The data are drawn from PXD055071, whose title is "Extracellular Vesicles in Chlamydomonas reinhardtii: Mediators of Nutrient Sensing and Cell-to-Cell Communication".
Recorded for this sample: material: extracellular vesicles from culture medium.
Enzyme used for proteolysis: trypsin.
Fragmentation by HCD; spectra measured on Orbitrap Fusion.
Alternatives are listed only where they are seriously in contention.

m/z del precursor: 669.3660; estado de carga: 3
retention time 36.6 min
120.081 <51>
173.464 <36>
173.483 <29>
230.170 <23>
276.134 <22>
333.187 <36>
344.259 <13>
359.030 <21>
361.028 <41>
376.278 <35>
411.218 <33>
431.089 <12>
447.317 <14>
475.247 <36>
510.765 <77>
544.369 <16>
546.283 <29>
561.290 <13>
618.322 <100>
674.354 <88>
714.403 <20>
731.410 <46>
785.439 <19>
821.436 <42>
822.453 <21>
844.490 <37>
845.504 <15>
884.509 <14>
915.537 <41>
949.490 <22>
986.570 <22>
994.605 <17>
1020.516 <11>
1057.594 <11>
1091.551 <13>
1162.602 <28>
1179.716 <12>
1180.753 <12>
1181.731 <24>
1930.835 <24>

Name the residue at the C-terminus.
R (arginine).

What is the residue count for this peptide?
The peptide has 17 residues.

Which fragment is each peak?
333.187: y3 | 561.290: y5 | 618.322: y6 | 731.410: y7 | 844.490: y8 | 915.537: y9 | 986.570: y10 | 1057.594: y11 | 674.354: b4 | 821.436: b5 | 949.490: b6 | 1020.516: b7 | 1091.551: b8 | 1162.602: b9 | 714.403: y14-H2O 2+ | 276.134: internal FQ | 120.081: immonium F | 230.170: whole tag

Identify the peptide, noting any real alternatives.
(+229.16)-EDSLFQAAAILGIDTGR (99%)